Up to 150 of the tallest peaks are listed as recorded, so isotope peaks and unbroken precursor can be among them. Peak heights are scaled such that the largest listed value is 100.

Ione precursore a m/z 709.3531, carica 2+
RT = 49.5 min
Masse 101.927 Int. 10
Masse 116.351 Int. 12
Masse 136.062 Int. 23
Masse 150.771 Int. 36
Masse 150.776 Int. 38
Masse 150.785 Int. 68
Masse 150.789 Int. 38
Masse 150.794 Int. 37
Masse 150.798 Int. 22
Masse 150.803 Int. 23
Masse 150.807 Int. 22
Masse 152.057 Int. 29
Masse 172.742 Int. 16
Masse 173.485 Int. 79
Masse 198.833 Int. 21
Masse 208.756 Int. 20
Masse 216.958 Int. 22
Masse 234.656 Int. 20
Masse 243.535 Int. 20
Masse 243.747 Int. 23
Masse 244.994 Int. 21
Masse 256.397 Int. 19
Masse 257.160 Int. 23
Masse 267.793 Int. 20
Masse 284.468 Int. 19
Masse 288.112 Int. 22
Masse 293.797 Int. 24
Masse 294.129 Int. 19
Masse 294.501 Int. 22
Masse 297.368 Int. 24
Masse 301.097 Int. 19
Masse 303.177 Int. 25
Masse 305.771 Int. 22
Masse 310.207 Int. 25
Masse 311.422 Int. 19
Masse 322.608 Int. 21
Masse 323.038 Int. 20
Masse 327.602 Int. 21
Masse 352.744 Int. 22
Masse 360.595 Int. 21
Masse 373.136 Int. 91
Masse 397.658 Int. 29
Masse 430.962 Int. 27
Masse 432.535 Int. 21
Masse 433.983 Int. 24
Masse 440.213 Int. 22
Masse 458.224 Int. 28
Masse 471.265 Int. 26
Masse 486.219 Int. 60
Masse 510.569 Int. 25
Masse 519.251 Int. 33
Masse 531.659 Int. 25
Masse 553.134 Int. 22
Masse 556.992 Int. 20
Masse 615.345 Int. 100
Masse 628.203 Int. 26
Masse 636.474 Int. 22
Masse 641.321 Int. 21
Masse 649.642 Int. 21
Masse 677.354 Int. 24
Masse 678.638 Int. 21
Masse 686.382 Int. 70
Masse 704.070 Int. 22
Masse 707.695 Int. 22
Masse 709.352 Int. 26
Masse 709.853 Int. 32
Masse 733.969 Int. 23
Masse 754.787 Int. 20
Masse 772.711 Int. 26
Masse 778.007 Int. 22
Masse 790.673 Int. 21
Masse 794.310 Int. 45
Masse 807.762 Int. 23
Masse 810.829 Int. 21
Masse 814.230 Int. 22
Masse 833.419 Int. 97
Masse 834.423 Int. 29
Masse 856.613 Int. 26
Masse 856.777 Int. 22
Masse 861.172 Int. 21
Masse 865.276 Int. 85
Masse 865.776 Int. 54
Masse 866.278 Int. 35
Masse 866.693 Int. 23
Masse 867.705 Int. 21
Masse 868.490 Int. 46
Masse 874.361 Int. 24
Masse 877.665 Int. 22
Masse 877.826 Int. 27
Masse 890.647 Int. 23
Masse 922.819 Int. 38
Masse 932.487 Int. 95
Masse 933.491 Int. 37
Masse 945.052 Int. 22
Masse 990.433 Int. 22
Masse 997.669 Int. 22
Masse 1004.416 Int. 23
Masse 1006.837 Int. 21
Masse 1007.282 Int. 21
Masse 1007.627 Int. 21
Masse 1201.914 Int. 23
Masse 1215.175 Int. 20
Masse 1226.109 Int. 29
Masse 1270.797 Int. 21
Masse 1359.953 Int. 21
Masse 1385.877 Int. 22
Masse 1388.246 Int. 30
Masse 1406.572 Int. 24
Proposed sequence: AGDEIVM[Oxidation]APSGVQK [90%]
Modified residues: oxidation on M7
Molecular formula: C59H100N16O22S
Precursor error: -0.2 ppm
Matched intensity: 24%
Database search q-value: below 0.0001
Taxon: Chlamydomonas reinhardtii
Measured neutral mass: 1416.692 Da
Residues the ladder does not order: A1-E4, P9-K14
Annotation:
m/z 257.160: y2-H2O
m/z 373.136: b4
m/z 458.224: a5
m/z 486.219: b5
m/z 615.345: y6
m/z 677.354: precursor-CH4SO^2
m/z 686.382: y7
m/z 709.352: precursor^2
m/z 709.853: precursor^2 M+1
m/z 833.419: y8
m/z 834.423: y8 M+1
m/z 868.490: y9-CH4SO
m/z 932.487: y9
m/z 933.491: y9 M+1

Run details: The biological source of the sample is Chlamydomonas reinhardtii. Soluble secretome of mating Chlamydomonas reinhardtii gametes (plus and minus mixed) was analysed to find proteases and cleaved extracellular matrix proteins such as pherophorins. Proteins were fractionated by SDS-PAGE gel slices and identified by LC-MS/MS. Runs are replicate secretome preparations without a comparison between conditions. Recorded for this sample: material: soluble secretome of mating gametes; extract: SDS-PAGE gel slice, tryptic digest. The digestion used trypsin. Instrument: Orbitrap Fusion.